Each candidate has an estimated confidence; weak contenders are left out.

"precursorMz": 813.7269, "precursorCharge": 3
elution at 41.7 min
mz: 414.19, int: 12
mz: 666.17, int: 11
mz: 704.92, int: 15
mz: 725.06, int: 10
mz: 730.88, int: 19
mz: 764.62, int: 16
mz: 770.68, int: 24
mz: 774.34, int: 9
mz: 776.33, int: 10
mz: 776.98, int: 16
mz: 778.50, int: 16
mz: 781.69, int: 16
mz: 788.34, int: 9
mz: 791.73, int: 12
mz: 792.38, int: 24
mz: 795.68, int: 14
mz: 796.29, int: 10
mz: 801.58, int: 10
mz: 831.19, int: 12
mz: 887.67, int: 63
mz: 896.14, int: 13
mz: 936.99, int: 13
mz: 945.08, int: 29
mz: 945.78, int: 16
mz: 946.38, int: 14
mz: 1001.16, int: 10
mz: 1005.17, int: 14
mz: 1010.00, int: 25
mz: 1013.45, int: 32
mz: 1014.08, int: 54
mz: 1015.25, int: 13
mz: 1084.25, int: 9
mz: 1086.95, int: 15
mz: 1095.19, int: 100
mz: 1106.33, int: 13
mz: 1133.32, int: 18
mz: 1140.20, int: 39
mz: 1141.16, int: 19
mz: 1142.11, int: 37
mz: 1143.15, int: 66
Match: (+42.01)-AHYHDNYGK(+304.21)NDEVEFVR
Est. probability: 0.99
Modifications: acetylation on the N-terminus and a TMTpro tag on K9
Molecular formula: C102[13C]7H156N28[15N]2O34
Calculated monoisotopic mass: 2438.1576 Da
Share of listed intensity explained: 41%
Bonds covered: 11 of 16
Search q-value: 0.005
Species: Mus musculus
Order taken from the database: N6-N10, F15-V16
Assignments: 778.50 y6; 887.67 y12^2+; 945.08 y13^2+; 1013.45 y14^2+; 1095.19 y15^2+; 776.33 y16^3+; 414.19 b3; 666.17 b5; 774.34 b10^2+; 896.14 b12^2+; 945.78 b13^2+; 1010.00 b14^2+; 1133.32 b16^2+; 1001.16 b14-H2O^2+

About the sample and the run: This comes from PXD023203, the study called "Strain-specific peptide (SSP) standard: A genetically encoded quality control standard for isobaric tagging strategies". The sample originates from Mus musculus. Sample conditions: material: liver; mixed channels: liver from 8 mouse strains (129S1/SvImJ, A/J, C57BL/6J, CAST/EiJ, NOD/ShiLtJ, NZO/HlLtJ, PWK/PhJ, WSB/EiJ). The proteins were cleaved with trypsin. Mass spectrometer Orbitrap Eclipse, fragmentation CID. The fragment scans are low resolution (about ±0.5 m/z).